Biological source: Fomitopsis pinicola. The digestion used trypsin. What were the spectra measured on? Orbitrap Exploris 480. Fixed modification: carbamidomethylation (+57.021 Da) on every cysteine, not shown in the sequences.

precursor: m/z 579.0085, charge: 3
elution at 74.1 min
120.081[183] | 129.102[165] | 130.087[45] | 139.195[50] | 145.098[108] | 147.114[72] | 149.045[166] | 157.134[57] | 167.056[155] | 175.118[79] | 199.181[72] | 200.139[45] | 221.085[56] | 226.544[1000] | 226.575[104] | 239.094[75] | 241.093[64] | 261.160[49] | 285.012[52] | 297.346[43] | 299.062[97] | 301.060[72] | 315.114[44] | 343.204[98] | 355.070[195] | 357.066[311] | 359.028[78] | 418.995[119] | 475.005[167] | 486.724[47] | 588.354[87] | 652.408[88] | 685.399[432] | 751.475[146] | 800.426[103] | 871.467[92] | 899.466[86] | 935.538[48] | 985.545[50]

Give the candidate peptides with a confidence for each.
AKLPELVLADPSNLVR
Confidence in the match: secure

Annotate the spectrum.
y1 = 175.118, b2 = 200.139, b5-H2O²⁺ = 261.160, y6²⁺ = 343.204, y5 = 588.354, b6 = 652.408, y6 = 685.399, b7 = 751.475, y7 = 800.426, y8 = 871.467

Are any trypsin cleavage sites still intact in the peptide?
The missed-cleavage count is 1, with no cut after K2.